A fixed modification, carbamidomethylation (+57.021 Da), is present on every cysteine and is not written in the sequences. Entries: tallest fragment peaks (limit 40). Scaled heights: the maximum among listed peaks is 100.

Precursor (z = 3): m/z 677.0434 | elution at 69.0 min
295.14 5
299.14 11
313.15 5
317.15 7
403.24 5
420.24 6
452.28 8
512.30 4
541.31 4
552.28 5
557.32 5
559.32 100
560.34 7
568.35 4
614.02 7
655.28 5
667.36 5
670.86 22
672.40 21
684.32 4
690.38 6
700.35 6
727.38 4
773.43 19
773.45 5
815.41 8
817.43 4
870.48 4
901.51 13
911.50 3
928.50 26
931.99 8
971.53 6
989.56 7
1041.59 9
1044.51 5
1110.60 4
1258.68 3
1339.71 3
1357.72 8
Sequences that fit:
#1 IGVSSIEELLSQTIPSSIR, 90%
Modified residues: none
Formula: C88H153N23O31
Calculated mass: 2028.1103 Da
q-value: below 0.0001
Precursor neutral mass: 2028.108 Da
Order not fixed by the main ion series: I1-I6, P15-R19
What each peak is:
y5	559.32
y6 +I	672.40
y7 +T	773.45
y8 +Q	901.51
b6	557.32
b8 +EE	815.41
b9 +L	928.50
b10 +L	1041.59
b13 +SQT	1357.72
y5-H2O	541.31
y9-NH3	971.53
b11-H2O	1110.60
b13-H2O	1339.71

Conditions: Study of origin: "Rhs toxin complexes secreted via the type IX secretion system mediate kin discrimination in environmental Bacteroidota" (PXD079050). Organism(s): Chryseobacterium nematophagum. The sample: material: culture supernatant (secreted proteins); genotype: wild type; time: overnight culture; extract: TCA precipitation. Proteolysis: trypsin. For these measurements the instrument was timsTOF HT.